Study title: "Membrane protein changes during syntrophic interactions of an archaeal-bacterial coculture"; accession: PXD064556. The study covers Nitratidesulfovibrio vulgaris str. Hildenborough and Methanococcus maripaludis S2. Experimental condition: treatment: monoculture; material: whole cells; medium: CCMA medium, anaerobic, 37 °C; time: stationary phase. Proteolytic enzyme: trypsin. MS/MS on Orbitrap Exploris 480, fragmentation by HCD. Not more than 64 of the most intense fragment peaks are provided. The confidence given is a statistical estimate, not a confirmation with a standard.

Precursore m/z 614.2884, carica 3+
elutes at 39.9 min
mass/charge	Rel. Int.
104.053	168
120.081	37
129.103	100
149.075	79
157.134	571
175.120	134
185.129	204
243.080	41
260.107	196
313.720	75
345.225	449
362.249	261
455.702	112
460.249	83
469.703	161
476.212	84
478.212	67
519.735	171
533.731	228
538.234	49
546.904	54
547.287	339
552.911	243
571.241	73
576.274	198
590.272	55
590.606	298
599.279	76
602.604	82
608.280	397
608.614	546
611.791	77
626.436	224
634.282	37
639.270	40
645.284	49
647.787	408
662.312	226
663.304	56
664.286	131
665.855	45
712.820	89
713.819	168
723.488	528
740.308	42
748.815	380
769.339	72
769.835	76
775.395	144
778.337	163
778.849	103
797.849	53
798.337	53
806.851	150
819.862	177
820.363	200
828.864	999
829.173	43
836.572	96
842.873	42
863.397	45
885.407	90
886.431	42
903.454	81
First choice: ALTEVWAEQLDSDLGR and a calcium ion in place of two protons (+37.947 Da), position not fixed by the fragments - very likely
Protein: Large ribosomal subunit protein uL3 (rpl3, Q6LX10); Location: 97-112; Measured neutral mass: 1839.843 Da
Peak identities: 175.120 is y1, 345.225 is y3, 460.249 is y4, 547.287 is y5, 662.312 is y6, 775.395 is y7, 903.454 is y8, 571.241 is y10 2+, 664.286 is y11 2+, 713.819 is y12 2+, 778.337 is y13 2+, 828.864 is y14 2+, 552.911 is y14 3+, 885.407 is y15 2+, 590.606 is y15 3+, 185.129 is b2, 645.284 is y6-NH3, 886.431 is y8-NH3, 769.339 is y13-H2O 2+, 819.862 is y14-H2O 2+, 157.134 is a2, 608.280 is p-H2O 3+, 608.614 is p-NH3 3+, 769.835 is y13-H2O 2+ iso1, 820.363 is y14-H2O 2+ iso1